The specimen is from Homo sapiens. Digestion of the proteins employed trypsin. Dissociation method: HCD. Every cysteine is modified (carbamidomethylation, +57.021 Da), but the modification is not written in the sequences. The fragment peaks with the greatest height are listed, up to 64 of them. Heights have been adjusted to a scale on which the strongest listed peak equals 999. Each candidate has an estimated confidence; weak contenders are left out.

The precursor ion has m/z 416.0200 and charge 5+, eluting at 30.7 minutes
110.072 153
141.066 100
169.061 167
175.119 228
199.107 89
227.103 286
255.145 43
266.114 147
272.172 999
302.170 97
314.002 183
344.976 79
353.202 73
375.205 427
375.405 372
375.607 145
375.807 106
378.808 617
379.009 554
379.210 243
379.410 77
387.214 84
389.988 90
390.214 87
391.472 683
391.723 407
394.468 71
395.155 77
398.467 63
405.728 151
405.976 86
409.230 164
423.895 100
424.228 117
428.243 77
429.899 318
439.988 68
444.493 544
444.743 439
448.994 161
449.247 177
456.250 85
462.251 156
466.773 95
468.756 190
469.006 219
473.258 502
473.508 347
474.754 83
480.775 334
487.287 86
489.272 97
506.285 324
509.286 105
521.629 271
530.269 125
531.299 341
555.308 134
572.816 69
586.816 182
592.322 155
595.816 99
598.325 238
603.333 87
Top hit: EGPETPPRPRDQLPPHPR (prob. 99%)
PTMs: none; Formula: C90H142N30O27; Theoretical neutral mass: 2075.0661 Da; Precursor mass error: -1.2 ppm; Source protein: GAS2-like protein 1 (GAS2L1, Q99501); Location: 330-347; Species: Homo sapiens; Order not shown by the fragments: P7-L13
Ion assignments:
m/z 110.072: immonium H
m/z 169.061: b(2)-H2O
m/z 175.119: y(1)
m/z 255.145: y(2)-NH3
m/z 266.114: b(3)-H2O
m/z 272.172: y(2)
m/z 302.170: y(5)²⁺
m/z 378.808: y(16)⁵⁺
m/z 379.009: y(16)⁵⁺ M+1
m/z 379.210: y(16)⁵⁺ M+2
m/z 379.410: y(16)⁵⁺ M+3
m/z 390.214: y(17)⁵⁺
m/z 395.155: b(4)-H2O
m/z 409.230: y(3)
m/z 489.272: y(12)³⁺
m/z 506.285: y(4)
m/z 521.629: y(13)³⁺
m/z 555.308: y(14)³⁺
m/z 598.325: y(15)³⁺
m/z 603.333: y(5)